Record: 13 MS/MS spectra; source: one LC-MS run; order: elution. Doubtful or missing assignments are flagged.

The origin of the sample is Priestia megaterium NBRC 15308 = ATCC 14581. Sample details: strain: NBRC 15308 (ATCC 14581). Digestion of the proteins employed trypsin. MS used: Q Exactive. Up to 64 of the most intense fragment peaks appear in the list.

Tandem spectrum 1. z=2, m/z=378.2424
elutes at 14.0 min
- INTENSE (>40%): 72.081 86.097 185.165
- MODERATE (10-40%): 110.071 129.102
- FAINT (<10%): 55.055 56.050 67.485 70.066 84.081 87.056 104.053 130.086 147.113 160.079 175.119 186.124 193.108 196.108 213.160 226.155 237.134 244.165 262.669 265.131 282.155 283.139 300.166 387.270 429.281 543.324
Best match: unknown

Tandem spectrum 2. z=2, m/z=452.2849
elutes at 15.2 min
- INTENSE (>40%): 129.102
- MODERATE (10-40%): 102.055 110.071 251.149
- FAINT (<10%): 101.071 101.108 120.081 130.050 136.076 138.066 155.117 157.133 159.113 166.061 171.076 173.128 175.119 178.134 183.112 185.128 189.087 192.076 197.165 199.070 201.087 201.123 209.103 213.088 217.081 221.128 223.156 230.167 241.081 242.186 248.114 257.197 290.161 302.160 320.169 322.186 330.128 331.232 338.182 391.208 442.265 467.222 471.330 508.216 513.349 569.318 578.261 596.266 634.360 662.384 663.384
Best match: not identified

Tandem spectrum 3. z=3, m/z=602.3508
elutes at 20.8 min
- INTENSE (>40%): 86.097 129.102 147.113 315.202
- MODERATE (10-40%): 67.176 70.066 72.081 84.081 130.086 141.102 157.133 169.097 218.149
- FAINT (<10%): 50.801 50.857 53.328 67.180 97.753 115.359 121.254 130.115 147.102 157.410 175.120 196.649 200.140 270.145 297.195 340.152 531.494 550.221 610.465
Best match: no reliable match

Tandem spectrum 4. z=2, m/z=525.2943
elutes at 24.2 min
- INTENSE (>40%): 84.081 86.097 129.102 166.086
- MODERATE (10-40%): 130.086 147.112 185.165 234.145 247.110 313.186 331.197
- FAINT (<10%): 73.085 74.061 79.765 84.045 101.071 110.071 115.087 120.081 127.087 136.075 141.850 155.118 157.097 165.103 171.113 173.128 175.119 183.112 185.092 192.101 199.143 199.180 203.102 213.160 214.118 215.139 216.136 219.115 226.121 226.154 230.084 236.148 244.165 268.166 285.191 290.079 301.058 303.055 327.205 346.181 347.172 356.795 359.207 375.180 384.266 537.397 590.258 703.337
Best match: KFQAMIPSK
Reliability: 30%
Explained peaks:
84.081,imm. K-NH3
129.102,y1-H2O
86.097,imm. L/I
331.197,y3
313.186,y3-H2O
147.112,y1
234.145,y2
130.086,y1-NH3
120.081,imm. F
84.045,imm. Q-NH3
101.071,imm. Q
347.172,internal-FQA
216.136,y2-H2O

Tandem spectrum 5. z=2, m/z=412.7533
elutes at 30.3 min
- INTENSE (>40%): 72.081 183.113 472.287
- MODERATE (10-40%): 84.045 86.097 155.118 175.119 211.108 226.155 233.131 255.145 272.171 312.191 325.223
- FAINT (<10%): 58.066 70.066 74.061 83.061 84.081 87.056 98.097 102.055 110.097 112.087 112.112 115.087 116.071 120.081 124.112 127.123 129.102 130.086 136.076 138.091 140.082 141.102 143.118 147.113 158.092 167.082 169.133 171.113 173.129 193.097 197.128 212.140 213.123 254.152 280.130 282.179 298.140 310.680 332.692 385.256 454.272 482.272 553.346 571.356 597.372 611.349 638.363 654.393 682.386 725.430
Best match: unassigned

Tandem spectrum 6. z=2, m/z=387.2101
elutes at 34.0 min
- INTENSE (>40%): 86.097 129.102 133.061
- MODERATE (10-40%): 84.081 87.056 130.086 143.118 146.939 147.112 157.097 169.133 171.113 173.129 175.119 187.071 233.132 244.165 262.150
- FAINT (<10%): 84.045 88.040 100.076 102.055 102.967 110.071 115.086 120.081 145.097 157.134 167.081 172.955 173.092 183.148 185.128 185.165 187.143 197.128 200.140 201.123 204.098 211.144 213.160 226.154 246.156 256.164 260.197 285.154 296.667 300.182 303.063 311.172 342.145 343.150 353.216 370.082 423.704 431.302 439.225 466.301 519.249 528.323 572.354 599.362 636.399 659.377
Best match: NGLNDIK
Reliability: 50%
Explained peaks:
86.097,imm. L/I
129.102,y1-H2O
84.081,imm. K-NH3
87.056,a1
147.112,y1
130.086,y1-NH3
260.197,y2
285.154,b3
88.040,imm. D
659.377,y6

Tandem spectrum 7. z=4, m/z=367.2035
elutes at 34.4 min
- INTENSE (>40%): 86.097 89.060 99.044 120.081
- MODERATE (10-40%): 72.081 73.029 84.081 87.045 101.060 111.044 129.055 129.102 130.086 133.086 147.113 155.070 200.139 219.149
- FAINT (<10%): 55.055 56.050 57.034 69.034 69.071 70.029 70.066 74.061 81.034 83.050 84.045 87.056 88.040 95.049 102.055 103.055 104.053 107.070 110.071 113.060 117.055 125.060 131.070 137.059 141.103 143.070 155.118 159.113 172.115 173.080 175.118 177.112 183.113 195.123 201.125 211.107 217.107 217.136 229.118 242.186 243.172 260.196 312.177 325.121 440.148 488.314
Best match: unassigned

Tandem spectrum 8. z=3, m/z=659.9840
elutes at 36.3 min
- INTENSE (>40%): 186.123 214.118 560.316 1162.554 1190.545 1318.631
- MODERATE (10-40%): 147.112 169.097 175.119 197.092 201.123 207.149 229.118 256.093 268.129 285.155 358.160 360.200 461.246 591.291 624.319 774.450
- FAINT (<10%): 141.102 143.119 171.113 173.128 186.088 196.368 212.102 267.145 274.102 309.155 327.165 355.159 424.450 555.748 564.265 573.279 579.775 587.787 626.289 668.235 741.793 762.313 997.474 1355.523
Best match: GDTVESQSPTSDTIVTGQR
Reliability: 90%
PTMs: none; Precursor mass error: +0.7 ppm; Share of listed intensity explained: 22%; Organism: Priestia megaterium
Explained peaks:
560.316,y5
461.246,y4
175.119,y1
256.093,b3-H2O
360.200,y3
774.450,y7
274.102,b3
355.159,b4-H2O

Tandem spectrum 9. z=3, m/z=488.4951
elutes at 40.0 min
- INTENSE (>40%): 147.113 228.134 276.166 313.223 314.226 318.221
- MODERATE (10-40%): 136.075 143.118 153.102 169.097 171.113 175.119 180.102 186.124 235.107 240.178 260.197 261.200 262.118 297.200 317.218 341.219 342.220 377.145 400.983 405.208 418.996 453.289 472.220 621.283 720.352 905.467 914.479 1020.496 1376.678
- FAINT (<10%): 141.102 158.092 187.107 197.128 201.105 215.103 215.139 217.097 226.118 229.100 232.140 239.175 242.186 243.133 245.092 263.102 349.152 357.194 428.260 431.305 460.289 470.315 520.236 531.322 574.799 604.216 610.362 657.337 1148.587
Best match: not identified

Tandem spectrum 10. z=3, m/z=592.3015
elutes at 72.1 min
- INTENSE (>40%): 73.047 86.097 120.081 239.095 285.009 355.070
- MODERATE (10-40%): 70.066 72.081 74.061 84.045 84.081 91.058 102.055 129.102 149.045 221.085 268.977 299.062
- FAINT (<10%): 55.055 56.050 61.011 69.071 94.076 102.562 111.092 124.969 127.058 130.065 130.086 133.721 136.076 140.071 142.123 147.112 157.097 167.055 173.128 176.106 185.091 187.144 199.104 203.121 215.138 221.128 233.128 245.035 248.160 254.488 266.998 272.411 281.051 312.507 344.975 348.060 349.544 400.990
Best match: unidentified

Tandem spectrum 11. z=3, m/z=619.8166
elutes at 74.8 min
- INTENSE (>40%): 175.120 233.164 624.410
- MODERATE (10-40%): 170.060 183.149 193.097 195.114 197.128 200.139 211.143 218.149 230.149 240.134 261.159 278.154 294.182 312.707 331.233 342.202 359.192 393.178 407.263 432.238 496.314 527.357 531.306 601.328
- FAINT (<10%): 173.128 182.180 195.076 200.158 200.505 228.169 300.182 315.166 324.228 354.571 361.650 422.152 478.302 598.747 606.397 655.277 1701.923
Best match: not identified

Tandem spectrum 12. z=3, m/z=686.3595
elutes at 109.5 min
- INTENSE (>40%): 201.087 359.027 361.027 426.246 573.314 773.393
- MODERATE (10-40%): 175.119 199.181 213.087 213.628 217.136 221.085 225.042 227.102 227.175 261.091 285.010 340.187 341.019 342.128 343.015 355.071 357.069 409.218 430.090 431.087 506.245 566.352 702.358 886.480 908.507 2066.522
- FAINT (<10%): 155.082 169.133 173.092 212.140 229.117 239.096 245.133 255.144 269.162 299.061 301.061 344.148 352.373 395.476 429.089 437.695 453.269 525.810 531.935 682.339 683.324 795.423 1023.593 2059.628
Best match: LLDLDFPDELLAEFPGPR
Reliability: 90%
PTMs: none; Precursor mass error: +2.4 ppm; Share of listed intensity explained: 33%; Organism: Priestia megaterium
Explained peaks:
573.314,y5
773.393,y7
426.246,y4
199.181,a2
702.358,y6
342.128,internal-PDE
227.175,b2
409.218,y4-NH3
175.119,y1
886.480,y8
213.628,y4 2+
255.144,y2-NH3

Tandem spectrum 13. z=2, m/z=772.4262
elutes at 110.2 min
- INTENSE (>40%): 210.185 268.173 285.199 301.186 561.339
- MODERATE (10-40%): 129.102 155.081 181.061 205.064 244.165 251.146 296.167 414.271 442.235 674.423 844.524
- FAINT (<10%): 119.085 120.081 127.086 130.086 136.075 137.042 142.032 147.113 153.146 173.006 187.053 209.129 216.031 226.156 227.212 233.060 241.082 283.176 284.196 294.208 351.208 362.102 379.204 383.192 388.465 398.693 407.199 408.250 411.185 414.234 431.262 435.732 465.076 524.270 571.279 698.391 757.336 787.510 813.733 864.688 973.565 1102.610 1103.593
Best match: unknown